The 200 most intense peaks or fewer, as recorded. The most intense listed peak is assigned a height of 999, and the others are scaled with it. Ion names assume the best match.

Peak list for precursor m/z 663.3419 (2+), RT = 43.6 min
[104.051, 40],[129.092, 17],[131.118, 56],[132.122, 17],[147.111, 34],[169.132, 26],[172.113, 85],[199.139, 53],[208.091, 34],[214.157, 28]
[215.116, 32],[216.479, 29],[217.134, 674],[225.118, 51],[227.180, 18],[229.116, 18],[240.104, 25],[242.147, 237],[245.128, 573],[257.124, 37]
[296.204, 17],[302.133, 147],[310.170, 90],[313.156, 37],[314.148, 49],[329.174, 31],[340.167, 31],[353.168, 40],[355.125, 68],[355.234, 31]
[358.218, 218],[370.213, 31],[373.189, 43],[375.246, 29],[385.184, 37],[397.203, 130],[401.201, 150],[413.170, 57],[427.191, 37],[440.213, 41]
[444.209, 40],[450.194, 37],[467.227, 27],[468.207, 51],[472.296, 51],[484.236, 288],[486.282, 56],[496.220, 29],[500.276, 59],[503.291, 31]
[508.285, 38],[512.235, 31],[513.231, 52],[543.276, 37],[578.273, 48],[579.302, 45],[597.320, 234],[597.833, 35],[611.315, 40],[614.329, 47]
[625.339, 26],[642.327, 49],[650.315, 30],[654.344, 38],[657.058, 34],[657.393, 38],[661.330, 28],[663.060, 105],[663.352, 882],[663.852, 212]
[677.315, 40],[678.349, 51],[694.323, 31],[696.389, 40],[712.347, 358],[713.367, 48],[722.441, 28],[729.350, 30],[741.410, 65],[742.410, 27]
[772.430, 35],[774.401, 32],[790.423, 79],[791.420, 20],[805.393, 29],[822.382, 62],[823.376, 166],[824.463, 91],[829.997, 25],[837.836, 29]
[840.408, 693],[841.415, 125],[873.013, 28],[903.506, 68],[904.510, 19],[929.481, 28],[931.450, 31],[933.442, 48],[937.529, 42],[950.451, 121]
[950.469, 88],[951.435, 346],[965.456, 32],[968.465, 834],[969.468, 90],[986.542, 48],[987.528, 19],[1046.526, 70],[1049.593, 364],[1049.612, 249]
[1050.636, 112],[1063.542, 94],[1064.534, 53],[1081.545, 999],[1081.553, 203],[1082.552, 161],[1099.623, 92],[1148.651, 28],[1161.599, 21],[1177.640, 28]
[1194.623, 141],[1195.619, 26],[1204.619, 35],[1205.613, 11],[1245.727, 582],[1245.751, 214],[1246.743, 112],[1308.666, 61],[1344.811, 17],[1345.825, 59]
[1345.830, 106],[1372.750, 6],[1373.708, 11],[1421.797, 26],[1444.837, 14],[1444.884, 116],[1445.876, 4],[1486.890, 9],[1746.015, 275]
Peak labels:
* 147.111 = y1
* 310.170 = y2
* 397.203 = y3
* 484.236 = y4
* 597.320 = y5
* 712.347 = y6
* 840.408 = y7
* 968.465 = y8
* 1081.553 = y9
* 1194.623 = y10
* 597.833 = y10++
* 245.128 = b2
* 358.218 = b3
* 486.282 = b4
* 614.329 = b5
* 729.350 = b6
* 929.481 = b8
* 579.302 = y5-H2O
* 694.323 = y6-H2O
* 822.382 = y7-H2O
* 823.376 = y7-NH3
* 950.451 = y8-H2O
* 951.435 = y8-NH3
* 1063.542 = y9-H2O
* 217.134 = a2
* 654.344 = precursor-H2O++
* 229.116 = internal DL
* 242.147 = internal LQ
* 257.124 = internal QQ
* 355.234 = internal LLQ
* 444.209 = internal QDLS
* 104.051 = Imm-M
* 841.415 = y7 isotope
* 969.468 = y8 isotope
* 1082.552 = y9 isotope
* 1195.619 = y10 isotope
Putative peptide: MLLQQDLSSYK
Est. probability: 99%
Chemical formula: C58H96N14O19S; Theoretical neutral mass: 1324.6697 Da; Share of listed intensity explained: 44%; Bond coverage: 10 of 10; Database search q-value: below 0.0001; Source protein: Acyl-coenzyme A synthetase ACSM2, mitochondrial (Acsm2, Q8K0L3); Residues: 318-328; Taxon: Mus musculus; Precursor neutral mass: 1324.669 Da; Stretches of unproven order: none

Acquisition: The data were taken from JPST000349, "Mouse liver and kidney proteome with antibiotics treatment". Sample species: Mus musculus. Cleaved with trypsin. Run on TripleTOF 5600.